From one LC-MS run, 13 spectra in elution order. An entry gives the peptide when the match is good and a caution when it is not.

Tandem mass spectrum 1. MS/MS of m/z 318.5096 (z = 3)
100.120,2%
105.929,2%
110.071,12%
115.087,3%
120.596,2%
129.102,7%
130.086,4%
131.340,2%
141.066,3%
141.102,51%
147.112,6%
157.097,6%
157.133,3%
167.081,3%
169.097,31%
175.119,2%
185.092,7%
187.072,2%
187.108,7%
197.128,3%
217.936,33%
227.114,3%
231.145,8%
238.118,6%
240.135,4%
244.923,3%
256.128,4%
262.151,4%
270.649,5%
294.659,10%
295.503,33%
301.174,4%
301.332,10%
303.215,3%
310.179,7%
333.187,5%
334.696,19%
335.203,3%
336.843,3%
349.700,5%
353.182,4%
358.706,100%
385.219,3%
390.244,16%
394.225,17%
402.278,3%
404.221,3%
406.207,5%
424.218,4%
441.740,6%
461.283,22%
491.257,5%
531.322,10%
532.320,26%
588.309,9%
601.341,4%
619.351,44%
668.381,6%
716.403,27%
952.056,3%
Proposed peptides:
#1 ADVHEVRK	probable
Mass error: -2.2 ppm
Precursor neutral mass: 952.507 Da
Residues whose order the peaks leave open: none
Marked peaks: 110.071 = Imm-H; 129.102 = y1-H2O; 130.086 = y1-NH3; 147.112 = y1; 187.072 = b2; 303.215 = y2; 334.696 = y5^2; 402.278 = y3; 441.740 = y7^2; 531.322 = y4; 668.381 = y5

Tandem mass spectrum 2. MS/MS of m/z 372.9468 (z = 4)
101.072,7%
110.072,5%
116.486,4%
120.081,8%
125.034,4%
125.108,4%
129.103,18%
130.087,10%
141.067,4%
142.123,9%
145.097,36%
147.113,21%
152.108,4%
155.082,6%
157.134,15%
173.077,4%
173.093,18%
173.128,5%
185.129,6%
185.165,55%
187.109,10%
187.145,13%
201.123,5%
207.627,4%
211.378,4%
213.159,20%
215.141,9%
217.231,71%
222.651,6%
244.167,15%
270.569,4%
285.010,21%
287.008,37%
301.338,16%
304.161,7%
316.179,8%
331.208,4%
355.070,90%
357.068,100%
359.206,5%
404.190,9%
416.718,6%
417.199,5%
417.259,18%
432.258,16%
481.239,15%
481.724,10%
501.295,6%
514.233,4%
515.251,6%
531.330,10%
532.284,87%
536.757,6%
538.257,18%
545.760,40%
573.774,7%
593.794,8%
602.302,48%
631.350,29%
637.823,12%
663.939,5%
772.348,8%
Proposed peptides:
#1 LTALEEREN[+0.9840]ERK	secure
Mass error: +0.1 ppm
Precursor neutral mass: 1487.758 Da
Residues whose order the peaks leave open: L1-T2, R7-N9
Marked peaks: 129.103 = y1-H2O; 130.087 = y1-NH3; 147.113 = y1; 152.108 = y2^2; 187.145 = a2; 207.627 = y3-H2O^2; 215.141 = b2; 416.718 = y6^2; 432.258 = y3; 481.239 = y7^2; 536.757 = y8-H2O^2; 545.760 = y8^2; 602.302 = y9^2; 637.823 = y10^2

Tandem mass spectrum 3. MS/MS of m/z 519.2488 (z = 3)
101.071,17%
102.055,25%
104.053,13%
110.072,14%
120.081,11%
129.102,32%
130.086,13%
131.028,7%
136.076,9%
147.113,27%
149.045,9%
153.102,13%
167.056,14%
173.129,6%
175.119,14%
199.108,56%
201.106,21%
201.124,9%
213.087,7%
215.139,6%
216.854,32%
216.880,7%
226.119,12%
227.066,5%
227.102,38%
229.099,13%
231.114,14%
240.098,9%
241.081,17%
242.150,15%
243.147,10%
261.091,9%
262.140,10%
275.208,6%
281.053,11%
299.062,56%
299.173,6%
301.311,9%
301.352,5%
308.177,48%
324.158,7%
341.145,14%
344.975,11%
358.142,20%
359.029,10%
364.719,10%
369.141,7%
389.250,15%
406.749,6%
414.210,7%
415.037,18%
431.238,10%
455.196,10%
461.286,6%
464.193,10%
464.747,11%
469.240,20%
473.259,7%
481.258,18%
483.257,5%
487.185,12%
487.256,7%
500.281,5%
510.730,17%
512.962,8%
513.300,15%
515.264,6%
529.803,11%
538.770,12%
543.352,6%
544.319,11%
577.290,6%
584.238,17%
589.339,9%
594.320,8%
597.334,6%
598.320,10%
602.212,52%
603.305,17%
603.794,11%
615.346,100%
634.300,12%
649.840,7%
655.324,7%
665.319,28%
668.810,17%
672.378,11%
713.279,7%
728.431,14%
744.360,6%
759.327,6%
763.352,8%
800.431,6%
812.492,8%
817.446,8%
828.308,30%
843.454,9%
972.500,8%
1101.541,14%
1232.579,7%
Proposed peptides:
#1 PEPMEEDLPENKK	secure
Mass error: +0.6 ppm
Precursor neutral mass: 1554.725 Da
Residues whose order the peaks leave open: P1-E2, P9-E10
Marked peaks: 102.055 = Imm-E; 104.053 = Imm-M; 129.102 = y1-H2O; 130.086 = y1-NH3; 147.113 = y1; 199.108 = a2; 227.102 = b2; 275.208 = y2; 299.173 = y5-H2O^2; 308.177 = y5^2; 324.158 = b3; 341.145 = internal-PEN; 358.142 = internal-EPM; 364.719 = y6^2; 389.250 = y3; 455.196 = b4; 469.240 = internal-PENK; 487.185 = internal-EPME; 500.281 = y4-H2O; 584.238 = b5; 597.334 = y5-H2O; 598.320 = y5-NH3; 602.212 = internal-PMEED; 615.346 = y5; 665.319 = y11^2; 713.279 = b6; 728.431 = y6; 828.308 = b7; 843.454 = y7; 972.500 = y8; 1101.541 = y9; 1232.579 = y10

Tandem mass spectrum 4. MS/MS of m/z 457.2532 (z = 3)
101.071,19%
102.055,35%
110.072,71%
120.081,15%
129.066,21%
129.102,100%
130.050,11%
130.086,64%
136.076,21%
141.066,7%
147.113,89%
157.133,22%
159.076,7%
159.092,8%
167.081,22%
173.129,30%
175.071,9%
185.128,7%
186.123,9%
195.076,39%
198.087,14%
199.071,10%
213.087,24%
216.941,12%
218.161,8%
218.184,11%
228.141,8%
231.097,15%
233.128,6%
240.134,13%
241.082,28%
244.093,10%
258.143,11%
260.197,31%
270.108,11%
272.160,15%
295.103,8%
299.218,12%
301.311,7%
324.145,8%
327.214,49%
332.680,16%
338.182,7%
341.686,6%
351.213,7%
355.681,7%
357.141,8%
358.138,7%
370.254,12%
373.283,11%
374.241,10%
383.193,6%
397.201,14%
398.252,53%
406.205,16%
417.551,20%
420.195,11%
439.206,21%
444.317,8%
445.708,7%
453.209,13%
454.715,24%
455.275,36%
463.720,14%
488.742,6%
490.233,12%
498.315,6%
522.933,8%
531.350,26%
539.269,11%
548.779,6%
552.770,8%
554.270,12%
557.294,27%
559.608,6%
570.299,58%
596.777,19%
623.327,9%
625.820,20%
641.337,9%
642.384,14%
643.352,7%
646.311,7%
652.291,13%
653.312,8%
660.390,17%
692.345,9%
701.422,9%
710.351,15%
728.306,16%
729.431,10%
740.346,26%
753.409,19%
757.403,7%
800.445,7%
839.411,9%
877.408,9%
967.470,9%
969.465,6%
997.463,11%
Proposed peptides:
#1 RAVAGDAS[-18.0106]ESALLK	probable
Mass error: +1.2 ppm
Precursor neutral mass: 1368.738 Da
Residues whose order the peaks leave open: R1-V3
Marked peaks: 102.055 = Imm-E; 129.102 = y1-H2O; 130.086 = y1-NH3; 147.113 = y1; 228.141 = b5^2; 244.093 = internal-AGD; 260.197 = y2; 270.108 = internal-AS[-18.0106]E; 272.160 = internal-SAL; 299.218 = a3; 327.214 = b3; 355.681 = b8^2; 357.141 = internal-AS[-18.0106]ES; 370.254 = a4; 373.283 = y3; 398.252 = b4; 444.317 = y4; 454.715 = b10-H2O^2; 455.275 = b5; 463.720 = b10^2; 490.233 = b11-H2O^2; 531.350 = y5; 570.299 = b6; 623.327 = b7-H2O; 641.337 = b7; 642.384 = y6-H2O; 660.390 = y6; 692.345 = b8-H2O; 710.351 = b8; 800.445 = y8; 839.411 = b9; 997.463 = b11

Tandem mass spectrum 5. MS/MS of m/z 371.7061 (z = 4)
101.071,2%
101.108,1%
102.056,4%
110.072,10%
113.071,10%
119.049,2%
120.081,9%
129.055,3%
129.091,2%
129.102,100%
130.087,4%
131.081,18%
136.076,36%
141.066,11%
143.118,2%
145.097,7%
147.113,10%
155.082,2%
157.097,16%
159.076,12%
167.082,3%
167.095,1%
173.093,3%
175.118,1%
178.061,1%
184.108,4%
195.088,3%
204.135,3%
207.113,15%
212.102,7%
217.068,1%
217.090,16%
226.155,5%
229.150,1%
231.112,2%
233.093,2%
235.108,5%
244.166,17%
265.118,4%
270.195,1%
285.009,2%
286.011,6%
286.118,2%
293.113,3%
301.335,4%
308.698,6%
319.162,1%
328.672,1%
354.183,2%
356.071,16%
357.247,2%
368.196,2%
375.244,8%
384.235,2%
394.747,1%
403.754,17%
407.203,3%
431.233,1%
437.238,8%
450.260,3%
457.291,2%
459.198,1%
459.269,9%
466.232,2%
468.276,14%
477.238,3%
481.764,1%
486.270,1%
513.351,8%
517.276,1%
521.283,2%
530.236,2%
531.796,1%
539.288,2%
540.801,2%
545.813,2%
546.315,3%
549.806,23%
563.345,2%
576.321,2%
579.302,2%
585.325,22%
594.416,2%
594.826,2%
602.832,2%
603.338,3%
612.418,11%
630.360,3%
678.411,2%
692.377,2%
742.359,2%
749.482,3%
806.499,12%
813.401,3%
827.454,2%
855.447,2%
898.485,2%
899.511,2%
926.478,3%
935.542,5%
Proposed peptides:
#1 GVGTAYEGHVRIPK	secure
Mass error: +0.7 ppm
Precursor neutral mass: 1482.795 Da
Residues whose order the peaks leave open: G1-V2, G3-T4
Marked peaks: 101.108 = Imm-K; 102.056 = Imm-E; 110.072 = Imm-H; 129.102 = a2; 130.087 = y1-NH3; 131.081 = internal-GT-CO; 136.076 = Imm-Y; 141.066 = internal-GT-H2O; 145.097 = internal-TA-CO; 147.113 = y1; 155.082 = internal-TA-H2O; 157.097 = b2; 159.076 = internal-GT; 173.093 = internal-TA; 195.088 = internal-GH; 207.113 = internal-AY-CO; 226.155 = y2-H2O; 235.108 = internal-AY; 244.166 = y2; 265.118 = internal-YE-CO; 270.195 = internal-RI; 293.113 = internal-YE; 357.247 = y3; 368.196 = b5-H2O; 375.244 = y6^2; 403.754 = y7^2; 450.260 = internal-GHVR; 459.269 = y8-H2O^2; 468.276 = y8^2; 513.351 = y4; 540.801 = y9-H2O^2; 549.806 = y9^2; 576.321 = y10-H2O^2; 585.325 = y10^2; 612.418 = y5; 749.482 = y6; 806.499 = y7; 935.542 = y8

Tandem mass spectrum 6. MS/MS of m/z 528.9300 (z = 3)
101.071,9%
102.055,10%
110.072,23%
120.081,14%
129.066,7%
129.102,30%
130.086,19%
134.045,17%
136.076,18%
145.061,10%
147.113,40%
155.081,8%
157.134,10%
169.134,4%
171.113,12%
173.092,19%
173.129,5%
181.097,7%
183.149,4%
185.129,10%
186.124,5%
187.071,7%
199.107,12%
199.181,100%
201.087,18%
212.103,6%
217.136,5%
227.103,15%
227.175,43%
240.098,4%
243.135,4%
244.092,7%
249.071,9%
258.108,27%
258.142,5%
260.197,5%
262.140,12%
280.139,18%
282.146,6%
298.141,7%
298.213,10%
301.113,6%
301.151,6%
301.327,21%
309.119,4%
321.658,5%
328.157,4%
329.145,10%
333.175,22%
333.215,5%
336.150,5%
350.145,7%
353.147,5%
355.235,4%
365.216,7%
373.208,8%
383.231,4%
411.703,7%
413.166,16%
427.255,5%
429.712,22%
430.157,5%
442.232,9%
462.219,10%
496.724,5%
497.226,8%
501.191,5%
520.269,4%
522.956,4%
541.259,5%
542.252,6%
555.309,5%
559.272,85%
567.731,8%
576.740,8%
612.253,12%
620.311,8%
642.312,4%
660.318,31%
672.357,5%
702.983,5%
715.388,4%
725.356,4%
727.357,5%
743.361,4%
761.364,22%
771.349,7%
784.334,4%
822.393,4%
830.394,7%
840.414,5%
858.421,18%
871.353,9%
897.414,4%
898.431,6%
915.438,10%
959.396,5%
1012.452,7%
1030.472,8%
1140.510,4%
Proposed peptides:
#1 IIAEGAN[+0.9840]GPTTPEADK	secure
Mass error: +0.2 ppm
Precursor neutral mass: 1583.768 Da
Residues whose order the peaks leave open: G5-A6
Marked peaks: 101.071 = internal-GA-CO; 102.055 = Imm-E; 129.066 = internal-GA; 129.102 = y1-H2O; 130.086 = y1-NH3; 147.113 = y1; 155.081 = internal-GP; 157.134 = internal-IA-CO; 171.113 = internal-PT-CO; 173.092 = internal-AE-CO; 181.097 = internal-PT-H2O; 185.129 = internal-IA; 187.071 = internal-EG; 199.107 = internal-PT; 199.181 = a2; 201.087 = internal-AE; 227.103 = internal-PE; 227.175 = b2; 240.098 = internal-AEG-H2O; 244.092 = internal-GAN[+0.9840]; 258.108 = internal-AEG; 262.140 = y2; 280.139 = y5^2; 298.141 = internal-PEA; 298.213 = b3; 301.113 = internal-GAN[+0.9840]G; 321.658 = y6-H2O^2; 329.145 = internal-AEGA; 333.175 = y3; 413.166 = internal-PEAD; 427.255 = b4; 429.712 = y8^2; 462.219 = y4; 541.259 = y5-H2O; 542.252 = y5-NH3; 555.309 = b6; 559.272 = y5; 642.312 = y6-H2O; 660.318 = y6; 727.357 = b8; 743.361 = y7-H2O; 761.364 = y7; 840.414 = y8-H2O; 858.421 = y8; 915.438 = y9; 1012.452 = y10-H2O; 1030.472 = y10; 1140.510 = y12-H2O

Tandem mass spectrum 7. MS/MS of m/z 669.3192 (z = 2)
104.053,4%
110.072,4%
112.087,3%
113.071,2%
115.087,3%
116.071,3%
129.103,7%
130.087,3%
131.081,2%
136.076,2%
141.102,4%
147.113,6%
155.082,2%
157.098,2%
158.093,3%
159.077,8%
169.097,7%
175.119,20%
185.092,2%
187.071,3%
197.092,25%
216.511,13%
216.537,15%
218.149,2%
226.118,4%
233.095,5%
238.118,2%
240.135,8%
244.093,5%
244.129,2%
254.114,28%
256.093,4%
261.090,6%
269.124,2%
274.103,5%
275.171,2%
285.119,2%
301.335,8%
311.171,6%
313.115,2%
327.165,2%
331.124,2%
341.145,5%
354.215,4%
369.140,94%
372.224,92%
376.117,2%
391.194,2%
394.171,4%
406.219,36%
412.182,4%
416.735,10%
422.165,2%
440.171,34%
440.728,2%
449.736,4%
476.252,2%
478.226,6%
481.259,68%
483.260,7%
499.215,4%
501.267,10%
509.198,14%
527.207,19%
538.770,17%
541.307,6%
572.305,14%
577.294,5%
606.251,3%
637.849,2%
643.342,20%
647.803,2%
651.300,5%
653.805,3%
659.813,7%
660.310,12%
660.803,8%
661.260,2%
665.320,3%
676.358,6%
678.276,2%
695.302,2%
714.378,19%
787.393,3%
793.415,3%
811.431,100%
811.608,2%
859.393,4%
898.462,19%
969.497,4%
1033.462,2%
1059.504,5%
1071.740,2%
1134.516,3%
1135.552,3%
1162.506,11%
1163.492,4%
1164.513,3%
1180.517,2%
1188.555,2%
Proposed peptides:
#1 VN[-17.0265]GDASPAAAEPGAK	favoured
Precursor neutral mass: 1336.624 Da
Marked peaks: 129.103 = y1-H2O; 130.087 = y1-NH3; 131.081 = internal-AS-CO; 147.113 = y1; 155.082 = internal-PG; 157.098 = internal-SP-CO; 159.077 = internal-AS; 169.097 = a2; 185.092 = internal-SP; 187.071 = internal-DA; 197.092 = b2; 218.149 = y2; 226.118 = a3; 240.135 = internal-PAA; 244.093 = internal-GDA; 254.114 = b3; 256.093 = internal-DAS-H2O; 274.103 = internal-DAS; 275.171 = y3; 311.171 = internal-PAAA; 327.165 = internal-ASPA; 331.124 = internal-GDAS; 341.145 = a4; 354.215 = y4-H2O; 369.140 = b4; 372.224 = y4; 406.219 = y9^2; 422.165 = b5-H2O; 440.728 = y10-H2O^2; 449.736 = y10^2; 476.252 = y11-H2O^2; 483.260 = y5-H2O; 499.215 = a6; 501.267 = y5; 509.198 = b6-H2O; 527.207 = b6; 572.305 = y6; 606.251 = b7-H2O; 643.342 = y7; 660.310 = precursor-H2O^2; 660.803 = precursor-NH3^2; 678.276 = b8-NH3; 695.302 = b8; 714.378 = y8; 793.415 = y9-H2O; 811.431 = y9; 898.462 = y10; 969.497 = y11

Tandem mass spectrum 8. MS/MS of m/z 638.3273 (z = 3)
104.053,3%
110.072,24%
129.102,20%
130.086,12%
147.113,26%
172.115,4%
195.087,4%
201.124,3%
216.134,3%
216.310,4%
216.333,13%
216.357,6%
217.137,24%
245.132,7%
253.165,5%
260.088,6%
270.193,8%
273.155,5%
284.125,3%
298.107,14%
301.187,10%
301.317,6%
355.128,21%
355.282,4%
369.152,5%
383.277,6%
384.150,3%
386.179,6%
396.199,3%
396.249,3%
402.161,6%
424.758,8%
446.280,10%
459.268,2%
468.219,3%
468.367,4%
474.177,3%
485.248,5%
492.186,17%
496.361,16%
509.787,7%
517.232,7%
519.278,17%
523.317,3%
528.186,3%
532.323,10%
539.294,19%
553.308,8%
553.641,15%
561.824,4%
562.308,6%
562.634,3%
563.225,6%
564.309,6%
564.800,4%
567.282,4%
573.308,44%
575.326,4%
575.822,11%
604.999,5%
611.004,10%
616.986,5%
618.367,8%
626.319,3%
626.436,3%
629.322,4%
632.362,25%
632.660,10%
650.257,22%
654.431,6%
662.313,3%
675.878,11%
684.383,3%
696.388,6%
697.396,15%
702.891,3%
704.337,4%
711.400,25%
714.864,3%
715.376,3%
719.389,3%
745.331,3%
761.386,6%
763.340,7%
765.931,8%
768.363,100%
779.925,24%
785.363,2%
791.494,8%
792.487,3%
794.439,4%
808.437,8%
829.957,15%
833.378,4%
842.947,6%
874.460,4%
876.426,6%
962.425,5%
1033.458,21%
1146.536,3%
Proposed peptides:
#1 GGDRVPADLRIISAHGC[+47.9847]K	probable
Mass error: +0.8 ppm
Precursor neutral mass: 1911.960 Da
Residues whose order the peaks leave open: G1-R4, P6-D8, L9-R10
Marked peaks: 110.072 = Imm-H; 129.102 = y1-H2O; 130.086 = y1-NH3; 147.113 = y1; 195.087 = internal-HG; 201.124 = internal-IS; 270.193 = internal-LR; 284.125 = internal-PAD; 298.107 = y2; 355.128 = y3; 369.152 = b4-NH3; 383.277 = internal-LRI; 386.179 = b4; 468.219 = b5-NH3; 474.177 = y4-H2O; 485.248 = b5; 492.186 = y4; 496.361 = internal-LRII; 519.278 = b10^2; 553.308 = internal-PADLR; 563.225 = y5; 564.309 = y10-H2O^2; 564.800 = y10-NH3^2; 573.308 = y10^2; 575.822 = b11^2; 632.362 = b12^2; 650.257 = y6; 675.878 = b13^2; 711.400 = b14^2; 714.864 = y13^2; 745.331 = y7-H2O; 763.340 = y7; 768.363 = b8; 779.925 = b15^2; 808.437 = b16^2; 876.426 = y8

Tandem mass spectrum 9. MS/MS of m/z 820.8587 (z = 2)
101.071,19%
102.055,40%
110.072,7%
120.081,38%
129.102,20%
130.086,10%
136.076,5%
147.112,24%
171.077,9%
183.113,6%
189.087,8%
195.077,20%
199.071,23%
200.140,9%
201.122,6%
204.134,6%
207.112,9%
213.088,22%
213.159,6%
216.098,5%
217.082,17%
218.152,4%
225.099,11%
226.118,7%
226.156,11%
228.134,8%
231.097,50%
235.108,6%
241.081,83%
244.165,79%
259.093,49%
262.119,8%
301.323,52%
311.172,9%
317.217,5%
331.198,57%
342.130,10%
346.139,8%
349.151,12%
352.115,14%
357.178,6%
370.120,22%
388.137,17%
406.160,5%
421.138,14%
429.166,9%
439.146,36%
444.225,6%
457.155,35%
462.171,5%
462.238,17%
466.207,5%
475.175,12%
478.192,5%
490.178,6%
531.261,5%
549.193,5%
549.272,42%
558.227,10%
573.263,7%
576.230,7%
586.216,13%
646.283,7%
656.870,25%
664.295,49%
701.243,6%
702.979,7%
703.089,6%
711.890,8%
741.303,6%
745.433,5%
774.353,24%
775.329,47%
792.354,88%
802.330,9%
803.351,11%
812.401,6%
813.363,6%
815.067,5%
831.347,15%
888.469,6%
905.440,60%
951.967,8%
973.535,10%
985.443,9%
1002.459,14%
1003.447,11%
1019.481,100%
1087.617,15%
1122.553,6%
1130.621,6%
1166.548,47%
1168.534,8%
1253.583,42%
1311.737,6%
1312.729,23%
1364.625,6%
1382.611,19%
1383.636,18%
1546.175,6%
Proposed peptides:
#1 EEESFNIQN[+0.9840]SMSPK	secure
Mass error: -0.4 ppm
Precursor neutral mass: 1639.703 Da
Residues whose order the peaks leave open: none
Marked peaks: 101.071 = Imm-Q; 102.055 = a1; 120.081 = Imm-F; 129.102 = y1-H2O; 130.086 = y1-NH3; 147.112 = y1; 189.087 = internal-ES-CO; 199.071 = internal-ES-H2O; 200.140 = internal-NI-CO; 207.112 = internal-SF-CO; 217.082 = internal-ES; 226.156 = y2-H2O; 228.134 = internal-NI; 231.097 = a2; 235.108 = internal-SF; 241.081 = b2-H2O; 244.165 = y2; 259.093 = b2; 262.119 = internal-FN; 331.198 = y3; 349.151 = internal-SFN; 357.178 = internal-IQN[+0.9840]; 370.120 = b3-H2O; 388.137 = b3; 421.138 = internal-N[+0.9840]SMS; 444.225 = y4-H2O; 457.155 = b4-H2O; 462.238 = y4; 478.192 = internal-ESFN; 531.261 = y5-H2O; 549.272 = y5; 646.283 = y6-H2O; 664.295 = y6; 774.353 = y7-H2O; 775.329 = y7-NH3; 792.354 = y7; 831.347 = b7-H2O; 905.440 = y8; 1002.459 = y9-NH3; 1019.481 = y9; 1166.548 = y10; 1253.583 = y11; 1364.625 = y12-H2O; 1382.611 = y12

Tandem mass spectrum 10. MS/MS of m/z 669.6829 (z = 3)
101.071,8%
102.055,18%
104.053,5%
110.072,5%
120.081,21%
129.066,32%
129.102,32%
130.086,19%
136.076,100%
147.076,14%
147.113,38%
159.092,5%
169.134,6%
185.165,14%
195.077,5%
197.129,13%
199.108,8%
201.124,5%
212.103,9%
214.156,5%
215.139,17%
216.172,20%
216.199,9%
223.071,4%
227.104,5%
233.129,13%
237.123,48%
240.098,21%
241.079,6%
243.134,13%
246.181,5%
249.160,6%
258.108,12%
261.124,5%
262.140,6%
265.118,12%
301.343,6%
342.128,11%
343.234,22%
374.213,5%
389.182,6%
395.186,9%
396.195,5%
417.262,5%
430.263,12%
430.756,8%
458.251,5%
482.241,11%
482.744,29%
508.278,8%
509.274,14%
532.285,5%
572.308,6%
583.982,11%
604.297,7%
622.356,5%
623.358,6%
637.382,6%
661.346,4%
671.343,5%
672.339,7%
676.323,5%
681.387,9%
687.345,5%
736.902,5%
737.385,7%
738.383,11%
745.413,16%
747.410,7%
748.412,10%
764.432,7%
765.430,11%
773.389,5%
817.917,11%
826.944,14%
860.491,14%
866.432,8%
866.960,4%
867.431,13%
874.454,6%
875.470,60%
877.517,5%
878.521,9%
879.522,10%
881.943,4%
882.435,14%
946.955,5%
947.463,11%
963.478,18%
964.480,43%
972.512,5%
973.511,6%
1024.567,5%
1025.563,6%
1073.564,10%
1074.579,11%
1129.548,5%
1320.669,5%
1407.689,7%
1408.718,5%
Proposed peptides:
#1 Q[+0.9840]QPYQMRPSLYALSPVK	uncertain
#2 QQ[+0.9840]PYQMRPSLYALSPVK	outside chance
Precursor neutral mass: 2006.027 Da
Marked peaks under the best match: 101.071 = Imm-Q; 102.055 = a1; 104.053 = Imm-M; 129.102 = y1-H2O; 130.086 = y1-NH3; 136.076 = Imm-Y; 147.113 = y1; 240.098 = b2-H2O; 241.079 = b2-NH3; 246.181 = y2; 258.108 = b2; 343.234 = y3; 389.182 = internal-QPY; 430.263 = y4; 583.982 = y15^3; 676.323 = internal-PYQMR; 681.387 = y12^2; 736.902 = y13-NH3^2; 745.413 = y13^2; 826.944 = y14^2; 866.960 = y15-NH3^2; 875.470 = y15^2

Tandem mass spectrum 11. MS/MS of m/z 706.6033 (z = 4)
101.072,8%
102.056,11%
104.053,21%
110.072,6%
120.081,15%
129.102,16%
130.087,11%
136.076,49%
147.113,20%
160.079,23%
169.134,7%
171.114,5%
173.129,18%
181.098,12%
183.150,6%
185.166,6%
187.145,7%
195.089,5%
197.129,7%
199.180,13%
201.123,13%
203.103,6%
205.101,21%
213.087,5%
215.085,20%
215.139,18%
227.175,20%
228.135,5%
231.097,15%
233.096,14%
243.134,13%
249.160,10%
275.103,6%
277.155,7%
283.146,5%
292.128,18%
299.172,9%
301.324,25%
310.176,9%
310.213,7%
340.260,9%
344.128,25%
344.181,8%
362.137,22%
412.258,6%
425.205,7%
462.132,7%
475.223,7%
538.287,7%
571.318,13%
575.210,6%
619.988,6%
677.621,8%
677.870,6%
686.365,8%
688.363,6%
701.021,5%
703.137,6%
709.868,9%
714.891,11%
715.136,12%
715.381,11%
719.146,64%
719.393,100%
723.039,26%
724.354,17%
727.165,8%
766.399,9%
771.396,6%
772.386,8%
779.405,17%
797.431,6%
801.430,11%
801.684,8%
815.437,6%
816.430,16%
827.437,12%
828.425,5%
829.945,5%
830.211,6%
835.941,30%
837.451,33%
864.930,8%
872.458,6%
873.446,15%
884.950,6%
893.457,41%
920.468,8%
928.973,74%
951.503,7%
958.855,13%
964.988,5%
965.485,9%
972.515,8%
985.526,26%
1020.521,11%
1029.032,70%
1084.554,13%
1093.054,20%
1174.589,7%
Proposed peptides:
#1 MTELYQSLADLNNVRFSAYRTAMK selected as M+1	probable
Precursor neutral mass: 2822.384 Da (M+1 peak)
Residues whose order the peaks leave open: M1-T2, N12-M23
Marked peaks: 101.072 = Imm-Q; 102.056 = Imm-E; 104.053 = Imm-M; 120.081 = Imm-F; 129.102 = y1-H2O; 130.087 = y1-NH3; 136.076 = Imm-Y; 147.113 = y1; 205.101 = a2; 215.085 = b2-H2O; 233.096 = b2; 344.128 = b3-H2O; 344.181 = internal-TEL; 362.137 = b3; 475.223 = b4; 686.365 = y18^3; 779.405 = y13^2; 827.437 = y14-NH3^2; 835.941 = y14^2; 884.950 = y15-NH3^2; 893.457 = y15^2; 920.468 = y16-NH3^2; 928.973 = y16^2; 985.526 = y17^2; 1020.521 = y18-NH3^2; 1029.032 = y18^2; 1084.554 = y19-NH3^2; 1093.054 = y19^2; 1174.589 = y20^2

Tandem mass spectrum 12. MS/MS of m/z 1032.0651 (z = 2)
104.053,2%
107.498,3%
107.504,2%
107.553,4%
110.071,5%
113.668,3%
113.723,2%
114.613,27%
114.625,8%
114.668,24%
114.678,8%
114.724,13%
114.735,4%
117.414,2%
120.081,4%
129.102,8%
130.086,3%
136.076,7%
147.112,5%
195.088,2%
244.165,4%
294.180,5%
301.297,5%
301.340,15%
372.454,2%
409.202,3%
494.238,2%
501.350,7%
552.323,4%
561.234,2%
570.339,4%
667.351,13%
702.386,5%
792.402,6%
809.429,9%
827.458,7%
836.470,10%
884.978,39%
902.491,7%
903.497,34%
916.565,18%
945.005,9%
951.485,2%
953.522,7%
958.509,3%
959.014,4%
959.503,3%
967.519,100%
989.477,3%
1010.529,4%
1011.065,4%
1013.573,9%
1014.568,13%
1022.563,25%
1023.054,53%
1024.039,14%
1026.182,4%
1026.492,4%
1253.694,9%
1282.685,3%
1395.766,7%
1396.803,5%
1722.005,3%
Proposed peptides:
#1 GVPAARDIVQFVPFRDFK selected as M+1	probable
Precursor neutral mass: 2062.116 Da (M+1 peak)
Residues whose order the peaks leave open: G1-V2, P3-R6, V9-V12, P13-R15
Marked peaks: 120.081 = Imm-F; 129.102 = a2; 130.086 = y1-NH3; 147.112 = y1; 294.180 = y2; 409.202 = y3; 552.323 = b6; 667.351 = b7; 792.402 = y6-NH3; 809.429 = y6; 827.458 = b15^2; 884.978 = b16^2; 945.005 = y16-NH3^2; 953.522 = y16^2; 958.509 = b17^2; 959.014 = b17^2 isotope; 1022.563 = precursor-H2O^2; 1023.054 = precursor-NH3^2; 1253.694 = b12; 1282.685 = y10; 1395.766 = y11

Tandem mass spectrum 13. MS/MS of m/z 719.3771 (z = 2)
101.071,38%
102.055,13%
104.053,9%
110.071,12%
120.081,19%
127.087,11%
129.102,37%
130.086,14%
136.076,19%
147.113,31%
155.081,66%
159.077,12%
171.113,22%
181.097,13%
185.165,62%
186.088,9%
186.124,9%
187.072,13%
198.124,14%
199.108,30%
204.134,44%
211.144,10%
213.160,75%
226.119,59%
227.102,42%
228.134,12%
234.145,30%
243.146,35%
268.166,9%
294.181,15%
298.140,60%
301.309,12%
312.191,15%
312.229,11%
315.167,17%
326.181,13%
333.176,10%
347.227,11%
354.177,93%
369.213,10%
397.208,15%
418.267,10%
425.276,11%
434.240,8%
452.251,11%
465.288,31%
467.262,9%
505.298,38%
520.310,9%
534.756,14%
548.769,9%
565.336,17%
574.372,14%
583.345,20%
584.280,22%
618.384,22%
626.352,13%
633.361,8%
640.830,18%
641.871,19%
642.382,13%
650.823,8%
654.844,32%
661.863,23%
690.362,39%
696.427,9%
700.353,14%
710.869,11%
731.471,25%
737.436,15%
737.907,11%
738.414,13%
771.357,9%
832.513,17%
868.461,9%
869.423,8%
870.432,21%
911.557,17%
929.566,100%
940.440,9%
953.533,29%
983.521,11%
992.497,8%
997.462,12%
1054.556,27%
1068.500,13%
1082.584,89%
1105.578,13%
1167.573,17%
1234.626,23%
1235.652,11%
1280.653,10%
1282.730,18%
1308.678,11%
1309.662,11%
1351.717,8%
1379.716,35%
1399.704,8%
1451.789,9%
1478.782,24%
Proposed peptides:
#1 N[+0.9840]AGQIFRGFLEGK	probable
Mass error: -1.1 ppm
Precursor neutral mass: 1436.740 Da
Residues whose order the peaks leave open: G3-I5, F6-F9
Marked peaks: 101.071 = Imm-Q; 102.055 = Imm-E; 120.081 = Imm-F; 129.102 = y1-H2O; 130.086 = y1-NH3; 147.113 = y1; 159.077 = a2; 186.124 = y2-H2O; 187.072 = b2; 204.134 = y2; 315.167 = y3-H2O; 333.176 = y3; 626.352 = y11^2; 661.863 = y12^2; 710.869 = precursor-NH3^2; 953.533 = y8; 992.497 = b9; 1105.578 = b10; 1234.626 = b11

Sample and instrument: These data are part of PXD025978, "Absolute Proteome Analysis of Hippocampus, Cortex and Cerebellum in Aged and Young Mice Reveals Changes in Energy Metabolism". Biological source: Mus musculus. Sample details: strain: C57BL/10J; extract: SDS lysate, MED FASP LysC and trypsin digest. The protein sample was treated with trypsin for digestion. Run on Q Exactive HF, fragmented with HCD.